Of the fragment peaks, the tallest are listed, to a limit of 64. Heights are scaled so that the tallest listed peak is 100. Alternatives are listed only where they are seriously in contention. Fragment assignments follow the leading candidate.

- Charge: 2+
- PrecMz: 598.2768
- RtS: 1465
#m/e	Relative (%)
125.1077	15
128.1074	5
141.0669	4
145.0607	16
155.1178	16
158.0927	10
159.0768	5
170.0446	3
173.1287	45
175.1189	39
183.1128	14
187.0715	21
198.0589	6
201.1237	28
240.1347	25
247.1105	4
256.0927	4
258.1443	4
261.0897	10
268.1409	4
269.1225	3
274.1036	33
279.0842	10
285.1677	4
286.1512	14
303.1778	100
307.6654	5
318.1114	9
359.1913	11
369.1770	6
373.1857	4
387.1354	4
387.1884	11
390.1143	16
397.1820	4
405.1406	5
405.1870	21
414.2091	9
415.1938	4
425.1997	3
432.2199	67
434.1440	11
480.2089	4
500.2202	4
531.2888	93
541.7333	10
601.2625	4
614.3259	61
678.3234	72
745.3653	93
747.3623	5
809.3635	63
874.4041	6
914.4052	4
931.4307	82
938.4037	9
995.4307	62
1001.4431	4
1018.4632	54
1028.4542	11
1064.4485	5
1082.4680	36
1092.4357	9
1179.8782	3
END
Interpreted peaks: int(SG) = 145.0607; y1-NH3 = 158.0927; int(GE-CO) = 159.0768; a2 = 173.1287; y1 = 175.1189; b2-H2O = 183.1128; int(GE) = 187.0715; b2 = 201.1237; b3-H2O = 240.1347; int(M(ox)V) = 247.1105; int(SGE-H2O) = 256.0927; b3 = 258.1443; int(EM) = 261.0897; int(SGE) = 274.1036; int(MM(ox)) = 279.0842; y2-H2O = 285.1677; y2-NH3 = 286.1512; y2 = 303.1778; int(GEM) = 318.1114; a4 = 359.1913; b4-H2O = 369.1770; y6-CH4SO(2+) = 373.1857; b4 = 387.1884; int(SGEM) = 405.1406; y6(2+) = 405.1870; y3-H2O = 414.2091; y3-NH3 = 415.1938; y3 = 432.2199; b5-H2O = 500.2202; y4 = 531.2888; y9(2+) = 541.7333; b6-CH4SO = 601.2625; y5-CH4SO = 614.3259; y5 = 678.3234; y6-CH4SO = 745.3653; y6 = 809.3635; y7-CH4SO = 874.4041; y8-CH4SO = 931.4307; y7 = 938.4037; y8 = 995.4307; y9-CH4SO = 1018.4632; y9-H2O = 1064.4485; y9 = 1082.4680
Possible identities:
1) LSGEMM(ox)VEQR	99%
PTMs: oxidation on M6
Error: +1.5 ppm
Intensity explained: 89%
Backbone bonds with an ion: 9 of 9
Precursor neutral mass: 1194.539 Da
Order not fixed by the main ion series: none

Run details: The sample was sourced from Homo sapiens. Fragmentation = HCD.